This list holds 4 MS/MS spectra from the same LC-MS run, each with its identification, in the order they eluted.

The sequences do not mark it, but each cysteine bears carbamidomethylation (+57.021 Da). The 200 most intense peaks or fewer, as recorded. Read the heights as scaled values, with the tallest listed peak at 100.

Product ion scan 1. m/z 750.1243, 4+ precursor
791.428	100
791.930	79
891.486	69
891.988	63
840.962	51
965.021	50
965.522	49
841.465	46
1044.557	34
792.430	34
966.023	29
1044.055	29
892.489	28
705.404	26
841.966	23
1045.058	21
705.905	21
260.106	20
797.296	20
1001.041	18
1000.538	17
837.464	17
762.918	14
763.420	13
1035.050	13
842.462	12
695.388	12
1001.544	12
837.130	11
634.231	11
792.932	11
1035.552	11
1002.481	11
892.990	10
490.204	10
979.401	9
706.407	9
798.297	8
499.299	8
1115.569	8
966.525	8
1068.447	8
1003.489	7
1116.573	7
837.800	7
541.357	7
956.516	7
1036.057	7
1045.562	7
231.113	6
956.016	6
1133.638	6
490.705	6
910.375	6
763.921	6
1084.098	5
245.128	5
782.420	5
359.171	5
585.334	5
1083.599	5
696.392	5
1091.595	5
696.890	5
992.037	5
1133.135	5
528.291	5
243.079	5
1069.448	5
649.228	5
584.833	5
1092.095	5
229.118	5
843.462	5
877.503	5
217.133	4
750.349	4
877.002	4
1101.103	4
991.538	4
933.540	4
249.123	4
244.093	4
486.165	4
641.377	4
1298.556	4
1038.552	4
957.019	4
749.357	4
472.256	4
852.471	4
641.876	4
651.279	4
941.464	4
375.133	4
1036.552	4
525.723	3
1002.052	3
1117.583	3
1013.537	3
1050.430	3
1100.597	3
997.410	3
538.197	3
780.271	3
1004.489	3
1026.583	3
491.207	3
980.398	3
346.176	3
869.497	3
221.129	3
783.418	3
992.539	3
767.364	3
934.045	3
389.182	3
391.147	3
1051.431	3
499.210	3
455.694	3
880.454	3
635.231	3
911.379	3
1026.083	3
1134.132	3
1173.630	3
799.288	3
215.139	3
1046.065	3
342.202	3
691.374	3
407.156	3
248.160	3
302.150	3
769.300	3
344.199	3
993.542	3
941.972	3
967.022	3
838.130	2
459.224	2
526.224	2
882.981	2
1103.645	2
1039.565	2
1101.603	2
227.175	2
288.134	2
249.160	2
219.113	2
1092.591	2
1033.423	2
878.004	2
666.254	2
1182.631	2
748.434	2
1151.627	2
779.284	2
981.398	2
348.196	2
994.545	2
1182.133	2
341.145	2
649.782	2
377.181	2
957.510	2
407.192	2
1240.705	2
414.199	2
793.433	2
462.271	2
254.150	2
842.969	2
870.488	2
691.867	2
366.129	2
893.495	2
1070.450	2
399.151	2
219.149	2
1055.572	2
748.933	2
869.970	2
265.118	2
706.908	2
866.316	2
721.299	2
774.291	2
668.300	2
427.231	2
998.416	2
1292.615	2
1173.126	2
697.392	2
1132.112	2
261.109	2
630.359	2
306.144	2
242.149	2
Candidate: MQMGGEYLSAFTVGDQLLWGAAEPLRR with an M+1 precursor (prob. 99%)
PTMs: none
Backbone bonds with an ion: 17 of 26
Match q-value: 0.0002
Ions assigned:
- int AF, 219.113
- int FT-CO, 221.129
- int LL, 227.175
- int FT-H2O, 231.113
- int QL, 242.149
- b2-NH3, 243.079
- int DQ, 244.093
- int FT, 249.123
- b2, 260.106
- b2 M+1, 261.109
- int SAF-H2O, 288.134
- int SAF, 306.144
- int MGGE, 375.133
- b3, 391.147
- int GGEY, 407.156
- int SAFT, 407.192
- int GDQL, 414.199
- y9++, 528.291
- y4, 541.357
- y10++, 584.833
- y10++ M+1, 585.334
- b6, 634.231
- b6 M+1, 635.231
- y11++, 641.377
- y11++ M+1, 641.876
- y12++, 705.404
- y12++ M+1, 705.905
- y12++ M+2, 706.407
- y12++ M+3, 706.908
- y13++, 762.918
- y13++ M+1, 763.420
- y13++ M+2, 763.921
- a7, 769.300
- b7-H2O, 779.284
- b7-NH3, 780.271
- y14-H2O++, 782.420
- y14++, 791.428
- y14++ M+1, 791.930
- y14++ M+2, 792.430
- y14++ M+3, 792.932
- b7, 797.296
- b7 M+1, 798.297
- y15++, 840.962
- y15++ M+1, 841.465
- y15++ M+2, 841.966
- y15++ M+3, 842.462
- y8-NH3, 852.471
- y8, 869.497
- y16-NH3++, 882.981
- y16++, 891.486
- y16++ M+1, 891.988
- y16++ M+2, 892.489
- y16++ M+3, 892.990
- b8, 910.375
- b8 M+1, 911.379
- y17-H2O++, 956.016
- y17-H2O++ M+1, 956.516
- y17-H2O++ M+2, 957.019
- y17++, 965.021
- y17++ M+1, 965.522
- y17++ M+2, 966.023
- y17++ M+3, 966.525
- b9-H2O, 979.401
- b9-H2O M+1, 980.398
- b9-H2O M+2, 981.398
- y18-H2O++, 991.538
- y18-H2O++ M+1, 992.037
- y18-H2O++ M+2, 992.539
- b9, 997.410
- b9 M+1, 998.416
- y18++, 1000.538
- y18++ M+1, 1001.041
- y18++ M+2, 1001.544
- y18++ M+3, 1002.052
- y19-H2O++, 1035.050
- y19-H2O++ M+1, 1035.552
- y19-H2O++ M+2, 1036.057
- y19-H2O++ M+3, 1036.552
- y9-NH3, 1038.552
- y19++, 1044.055
- y19++ M+1, 1044.557
- y19++ M+2, 1045.058
- y19++ M+3, 1045.562
- b10-H2O, 1050.430
- b10-H2O M+1, 1051.431
- y9, 1055.572
- b10, 1068.447
- b10 M+1, 1069.448
- b10 M+2, 1070.450
- y20-H2O++, 1091.595
- y20-H2O++ M+1, 1092.095
- y20-H2O++ M+2, 1092.591
- y20++, 1100.597
- y20++ M+1, 1101.103
- y20++ M+2, 1101.603
- y10-NH3, 1151.627
- y21-H2O++, 1173.126
- y21-H2O++ M+1, 1173.630
- y21++, 1182.133
- y21++ M+1, 1182.631
- b12-H2O, 1298.556

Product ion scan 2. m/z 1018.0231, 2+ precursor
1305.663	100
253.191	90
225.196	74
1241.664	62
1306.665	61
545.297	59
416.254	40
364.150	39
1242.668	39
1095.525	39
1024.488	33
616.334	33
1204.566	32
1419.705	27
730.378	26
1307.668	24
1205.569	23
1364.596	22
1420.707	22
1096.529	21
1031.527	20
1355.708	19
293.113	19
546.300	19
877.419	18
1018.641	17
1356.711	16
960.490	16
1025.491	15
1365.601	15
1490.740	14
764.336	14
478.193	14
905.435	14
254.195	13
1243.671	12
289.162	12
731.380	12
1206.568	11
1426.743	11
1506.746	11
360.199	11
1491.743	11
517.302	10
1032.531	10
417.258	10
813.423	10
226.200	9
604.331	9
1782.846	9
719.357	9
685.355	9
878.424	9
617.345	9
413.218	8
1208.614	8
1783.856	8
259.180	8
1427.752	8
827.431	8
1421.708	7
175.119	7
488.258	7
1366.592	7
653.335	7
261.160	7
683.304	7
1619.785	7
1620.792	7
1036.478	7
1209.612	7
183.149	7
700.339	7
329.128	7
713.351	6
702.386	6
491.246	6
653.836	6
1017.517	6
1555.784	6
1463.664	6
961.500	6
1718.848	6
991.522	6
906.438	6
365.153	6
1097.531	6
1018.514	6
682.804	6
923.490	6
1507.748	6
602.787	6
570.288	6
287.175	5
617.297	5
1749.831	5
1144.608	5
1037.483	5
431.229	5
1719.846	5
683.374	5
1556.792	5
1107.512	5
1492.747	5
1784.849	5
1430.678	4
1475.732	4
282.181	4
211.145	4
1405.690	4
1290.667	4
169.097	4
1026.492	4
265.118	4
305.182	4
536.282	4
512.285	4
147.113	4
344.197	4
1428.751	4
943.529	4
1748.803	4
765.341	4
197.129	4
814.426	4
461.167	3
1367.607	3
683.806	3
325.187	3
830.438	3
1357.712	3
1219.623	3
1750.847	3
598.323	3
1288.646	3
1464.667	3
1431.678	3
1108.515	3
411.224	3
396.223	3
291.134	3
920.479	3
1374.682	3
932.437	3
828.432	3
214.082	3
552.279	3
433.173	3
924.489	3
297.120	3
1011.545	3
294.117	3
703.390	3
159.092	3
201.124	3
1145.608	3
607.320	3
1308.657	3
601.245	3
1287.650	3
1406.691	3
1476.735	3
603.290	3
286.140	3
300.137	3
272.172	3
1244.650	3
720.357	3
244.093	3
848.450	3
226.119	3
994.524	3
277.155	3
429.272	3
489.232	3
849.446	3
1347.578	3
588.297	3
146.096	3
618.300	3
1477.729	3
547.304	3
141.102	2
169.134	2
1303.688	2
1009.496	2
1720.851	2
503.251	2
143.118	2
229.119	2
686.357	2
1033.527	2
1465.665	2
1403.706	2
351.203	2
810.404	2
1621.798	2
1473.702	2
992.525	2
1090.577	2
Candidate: (+26.02)-LLYEANPIAFLM(+15.99)EQAGGR (prob. 85%)
PTMs: an acetaldehyde adduct on the N-terminus and oxidation on M12
Backbone bonds with an ion: 15 of 17
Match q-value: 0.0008
Ions assigned:
- y1, 175.119
- int PI-CO, 183.149
- int PI, 211.145
- a2, 225.196
- a2 M+1, 226.200
- b2, 253.191
- b2 M+1, 254.195
- int FL, 261.160
- int YE-CO, 265.118
- int LY, 277.155
- int PIA, 282.181
- y3, 289.162
- int YE, 293.113
- int YE M+1, 294.117
- int NPI, 325.187
- y4, 360.199
- int YEA, 364.150
- int YEA M+1, 365.153
- int ANPI, 396.223
- b3, 416.254
- b3 M+1, 417.258
- int YEAN, 478.193
- y5, 488.258
- a4, 517.302
- b4, 545.297
- b4 M+1, 546.300
- b4 M+2, 547.304
- b5-H2O, 598.323
- b5, 616.334
- y6, 617.297
- y6 M+1, 618.300
- y12++, 653.335
- y12++ M+1, 653.836
- y7-CH4SO, 700.339
- a6, 702.386
- a6 M+1, 703.390
- b6-NH3, 713.351
- b6, 730.378
- b6 M+1, 731.380
- y7, 764.336
- y7 M+1, 765.341
- y8-CH4SO, 813.423
- y8-CH4SO M+1, 814.426
- b7, 827.431
- b7 M+1, 828.432
- y8, 877.419
- y8 M+1, 878.424
- b8-NH3, 923.490
- b8-NH3 M+1, 924.489
- y9-CH4SO, 960.490
- y9-CH4SO M+1, 961.500
- b9-NH3, 994.524
- b9, 1011.545
- y9, 1024.488
- y9 M+1, 1025.491
- y9 M+2, 1026.492
- y10-CH4SO, 1031.527
- y10-CH4SO M+1, 1032.531
- y10-CH4SO M+2, 1033.527
- y10, 1095.525
- y10 M+1, 1096.529
- y10 M+2, 1097.531
- y11-CH4SO, 1144.608
- y11-CH4SO M+1, 1145.608
- y11, 1208.614
- y11 M+1, 1209.612
- y12-CH4SO, 1241.664
- y12-CH4SO M+1, 1242.668
- y12-CH4SO M+2, 1243.671
- y12-H2O, 1287.650
- y12-NH3, 1288.646
- y12, 1305.663
- y12 M+1, 1306.665
- y12 M+2, 1307.668
- y13-CH4SO, 1355.708
- y13-CH4SO M+1, 1356.711
- y13-CH4SO M+2, 1357.712
- y13, 1419.705
- y13 M+1, 1420.707
- y13 M+2, 1421.708
- y14-CH4SO, 1426.743
- y14-CH4SO M+1, 1427.752
- y14-CH4SO M+2, 1428.751
- y14, 1490.740
- y14 M+1, 1491.743
- y14 M+2, 1492.747
- y15-CH4SO, 1555.784
- y15-CH4SO M+1, 1556.792
- y15, 1619.785
- y15 M+1, 1620.792
- y15 M+2, 1621.798
- y16-CH4SO, 1718.848
- y16-CH4SO M+1, 1719.846
- y16-CH4SO M+2, 1720.851
- y16, 1782.846
- y16 M+1, 1783.856
- y16 M+2, 1784.849

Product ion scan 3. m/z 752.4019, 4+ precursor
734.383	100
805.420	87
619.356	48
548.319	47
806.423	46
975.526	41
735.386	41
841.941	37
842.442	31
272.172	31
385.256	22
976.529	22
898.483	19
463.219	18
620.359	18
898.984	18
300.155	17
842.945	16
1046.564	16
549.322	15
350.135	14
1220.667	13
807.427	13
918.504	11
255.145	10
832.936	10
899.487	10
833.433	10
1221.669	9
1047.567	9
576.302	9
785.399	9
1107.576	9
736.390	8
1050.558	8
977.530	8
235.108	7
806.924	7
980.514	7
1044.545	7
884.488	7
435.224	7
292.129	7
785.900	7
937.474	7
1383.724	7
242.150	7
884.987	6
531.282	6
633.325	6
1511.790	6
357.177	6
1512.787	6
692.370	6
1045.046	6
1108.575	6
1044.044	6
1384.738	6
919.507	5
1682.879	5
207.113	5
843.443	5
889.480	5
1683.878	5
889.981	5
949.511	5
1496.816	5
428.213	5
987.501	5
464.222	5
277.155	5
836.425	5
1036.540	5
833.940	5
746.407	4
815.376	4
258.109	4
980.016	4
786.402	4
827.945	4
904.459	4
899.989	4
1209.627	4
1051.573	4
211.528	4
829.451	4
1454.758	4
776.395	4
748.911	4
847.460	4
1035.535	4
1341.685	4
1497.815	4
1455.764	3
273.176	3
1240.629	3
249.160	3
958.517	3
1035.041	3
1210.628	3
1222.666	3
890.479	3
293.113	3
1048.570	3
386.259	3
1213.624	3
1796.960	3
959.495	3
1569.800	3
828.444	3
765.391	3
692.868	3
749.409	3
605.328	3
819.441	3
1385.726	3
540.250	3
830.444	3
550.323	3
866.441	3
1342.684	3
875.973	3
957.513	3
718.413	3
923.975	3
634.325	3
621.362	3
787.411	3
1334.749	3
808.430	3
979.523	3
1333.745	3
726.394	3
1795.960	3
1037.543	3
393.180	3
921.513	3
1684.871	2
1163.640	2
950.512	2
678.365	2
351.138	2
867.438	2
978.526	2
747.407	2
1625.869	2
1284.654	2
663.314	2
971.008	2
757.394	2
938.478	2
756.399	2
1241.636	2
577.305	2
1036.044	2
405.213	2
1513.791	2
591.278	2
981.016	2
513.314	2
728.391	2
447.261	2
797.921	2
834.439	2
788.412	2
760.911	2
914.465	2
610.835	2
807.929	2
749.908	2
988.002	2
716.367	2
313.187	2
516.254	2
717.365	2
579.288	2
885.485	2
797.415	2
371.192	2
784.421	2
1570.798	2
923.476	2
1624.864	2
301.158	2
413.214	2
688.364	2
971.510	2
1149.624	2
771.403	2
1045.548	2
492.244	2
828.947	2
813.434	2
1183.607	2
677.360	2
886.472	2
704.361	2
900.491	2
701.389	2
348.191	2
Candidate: IGEYLGLTGTVIHAADALYAGLADAYLPR with an M+2 precursor (prob. 99%)
PTMs: none
Backbone bonds with an ion: 18 of 28
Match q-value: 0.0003
Ions assigned:
- int YA-CO, 207.113
- int YA, 235.108
- int AGL, 242.150
- int YL-CO, 249.160
- y2-NH3, 255.145
- int AAD, 258.109
- y2, 272.172
- y2 M+1, 273.176
- int YL, 277.155
- int YAG, 292.129
- int EY, 293.113
- b3, 300.155
- b3 M+1, 301.158
- int AGLA, 313.187
- int ALY, 348.191
- int GEY, 350.135
- int GEY M+1, 351.138
- int GLAD, 357.177
- int ADAL, 371.192
- y3, 385.256
- y3 M+1, 386.259
- int LYAG, 405.213
- a4, 435.224
- int YLGL, 447.261
- b4, 463.219
- b4 M+1, 464.222
- y4, 548.319
- y4 M+1, 549.322
- y4 M+2, 550.323
- b5, 576.302
- b5 M+1, 577.305
- a6, 605.328
- y5, 619.356
- y5 M+1, 620.359
- y5 M+2, 621.362
- b6, 633.325
- b6 M+1, 634.325
- y6-H2O, 716.367
- y6-H2O M+1, 717.365
- a7, 718.413
- b7-H2O, 728.391
- y6, 734.383
- y6 M+1, 735.386
- y6 M+2, 736.390
- b7, 746.407
- b7 M+1, 747.407
- b15++, 748.911
- b15++ M+1, 749.409
- b15++ M+2, 749.908
- b16-H2O++, 797.415
- b16-H2O++ M+1, 797.921
- y7, 805.420
- y7 M+1, 806.423
- y7 M+2, 807.427
- y7 M+3, 808.430
- b8-H2O, 829.451
- b17-H2O++, 832.936
- b17-H2O++ M+1, 833.433
- b17-H2O++ M+2, 833.940
- b17-H2O++ M+3, 834.439
- b17++, 841.941
- b17++ M+1, 842.442
- b17++ M+2, 842.945
- b17++ M+3, 843.443
- b8, 847.460
- b9-H2O, 886.472
- b18-H2O++, 889.480
- b18-H2O++ M+1, 889.981
- b18-H2O++ M+2, 890.479
- b18++, 898.483
- b18++ M+1, 898.984
- b18++ M+2, 899.487
- b18++ M+3, 899.989
- y8, 918.504
- y8 M+1, 919.507
- y9-H2O, 957.513
- y9-H2O M+1, 958.517
- b19-H2O++, 971.008
- b19-H2O++ M+1, 971.510
- y9, 975.526
- y9 M+1, 976.529
- y9 M+2, 977.530
- y9 M+3, 978.526
- b19++, 980.016
- b19++ M+1, 980.514
- b19++ M+2, 981.016
- b21-H2O++, 1035.041
- b21-H2O++ M+1, 1035.535
- b21-H2O++ M+2, 1036.044
- b21-H2O++ M+3, 1036.540
- b21++, 1044.044
- b21++ M+1, 1044.545
- b21++ M+2, 1045.046
- b21++ M+3, 1045.548
- y10, 1046.564
- y10 M+1, 1047.567
- y10 M+2, 1048.570
- y11, 1209.627
- y11 M+1, 1210.628
- b15, 1496.816
- b15 M+1, 1497.815
- b17, 1682.879
- b17 M+1, 1683.878
- b17 M+2, 1684.871
- b18, 1795.960
- b18 M+1, 1796.960

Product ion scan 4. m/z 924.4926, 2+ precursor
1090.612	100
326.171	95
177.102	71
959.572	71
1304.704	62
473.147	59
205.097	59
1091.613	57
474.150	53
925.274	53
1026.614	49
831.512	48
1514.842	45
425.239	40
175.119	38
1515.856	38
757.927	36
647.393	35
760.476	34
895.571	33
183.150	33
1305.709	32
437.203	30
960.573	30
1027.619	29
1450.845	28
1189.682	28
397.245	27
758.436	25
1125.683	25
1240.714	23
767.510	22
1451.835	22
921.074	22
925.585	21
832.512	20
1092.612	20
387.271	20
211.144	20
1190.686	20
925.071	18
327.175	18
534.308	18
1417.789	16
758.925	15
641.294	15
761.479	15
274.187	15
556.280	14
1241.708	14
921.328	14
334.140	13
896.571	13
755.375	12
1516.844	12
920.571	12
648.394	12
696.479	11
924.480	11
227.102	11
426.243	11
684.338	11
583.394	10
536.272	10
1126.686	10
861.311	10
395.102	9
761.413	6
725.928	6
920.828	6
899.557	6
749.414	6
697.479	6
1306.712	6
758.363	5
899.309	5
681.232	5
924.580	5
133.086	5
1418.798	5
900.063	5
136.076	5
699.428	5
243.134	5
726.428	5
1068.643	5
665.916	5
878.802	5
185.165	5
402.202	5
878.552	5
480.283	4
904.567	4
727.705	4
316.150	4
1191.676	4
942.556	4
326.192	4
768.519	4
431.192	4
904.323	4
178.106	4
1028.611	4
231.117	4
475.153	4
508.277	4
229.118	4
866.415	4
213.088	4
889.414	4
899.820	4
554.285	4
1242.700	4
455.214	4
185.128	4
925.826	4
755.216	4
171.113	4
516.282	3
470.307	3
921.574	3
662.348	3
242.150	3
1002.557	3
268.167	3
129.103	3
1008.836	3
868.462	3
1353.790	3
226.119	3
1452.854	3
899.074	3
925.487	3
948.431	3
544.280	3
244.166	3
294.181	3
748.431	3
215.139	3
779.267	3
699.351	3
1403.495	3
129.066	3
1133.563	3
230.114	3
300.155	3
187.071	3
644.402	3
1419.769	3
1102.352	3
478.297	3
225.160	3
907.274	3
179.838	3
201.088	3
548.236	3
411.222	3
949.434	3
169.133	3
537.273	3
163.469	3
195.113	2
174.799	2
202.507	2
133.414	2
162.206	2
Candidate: GFEPLDVMQAILM(+15.99)LVR (prob. 99%)
PTMs: oxidation on M13
Backbone bonds with an ion: 14 of 15
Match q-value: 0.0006
Termini: one end was not made by the enzyme
Ions assigned:
- y1, 175.119
- a2, 177.102
- a2 M+1, 178.106
- int PL-CO, 183.150
- int AI, 185.128
- b2, 205.097
- int PL, 211.144
- int EP, 227.102
- int LD, 229.118
- int VM, 231.117
- y2, 274.187
- int PLD, 326.171
- int PLD M+1, 327.175
- b3, 334.140
- y3, 387.271
- int PLDV, 425.239
- int PLDV M+1, 426.243
- b4, 431.192
- int EPLD, 455.214
- y4-CH4SO, 470.307
- a5, 516.282
- y4, 534.308
- b5, 544.280
- int PLDVM, 556.280
- y5-CH4SO, 583.394
- b6-H2O, 641.294
- y5, 647.393
- y5 M+1, 648.394
- int PLDVMQ, 684.338
- y6-CH4SO, 696.479
- y6-CH4SO M+1, 697.479
- y13-CH4SO++, 725.928
- y13-CH4SO++ M+1, 726.428
- y13-NH3++, 749.414
- y13++, 757.927
- y6, 760.476
- y6 M+1, 761.479
- y7-CH4SO, 767.510
- y7-CH4SO M+1, 768.519
- y7, 831.512
- y7 M+1, 832.512
- b8, 889.414
- y8-CH4SO, 895.571
- y8-CH4SO M+1, 896.571
- y8, 959.572
- y8 M+1, 960.573
- y9-CH4SO, 1026.614
- y9-CH4SO M+1, 1027.619
- y9, 1090.612
- y9 M+1, 1091.613
- y9 M+2, 1092.612
- y10-CH4SO, 1125.683
- y10-CH4SO M+1, 1126.686
- y10, 1189.682
- y10 M+1, 1190.686
- y11-CH4SO, 1240.714
- y11-CH4SO M+1, 1241.708
- y11, 1304.704
- y11 M+1, 1305.709
- y11 M+2, 1306.712
- y12-CH4SO, 1353.790
- y12, 1417.789
- y12 M+1, 1418.798
- y13-CH4SO, 1450.845
- y13, 1514.842
- y13 M+1, 1515.856

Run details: Organism: Cupriavidus necator H16. Bead-beating lysis in urea/TEAB, DTT reduction, chloroacetamide alkylation, Lys-C and trypsin digestion, SPE cleanup; nanoLC C18 (50 cm) 90 min gradient on Q Exactive HF, data-dependent top-8 acquisition, label-free. Sample details: strain: H16 (DSM 428); genome: GCA_000009285.2; material: whole cells; setting: chemostat steady state; medium: minimal medium, ammonium limitation (fructose carbon source); dilution rate: 0.25 per hour. The digestion used trypsin. Setup: Q Exactive HF, HCD.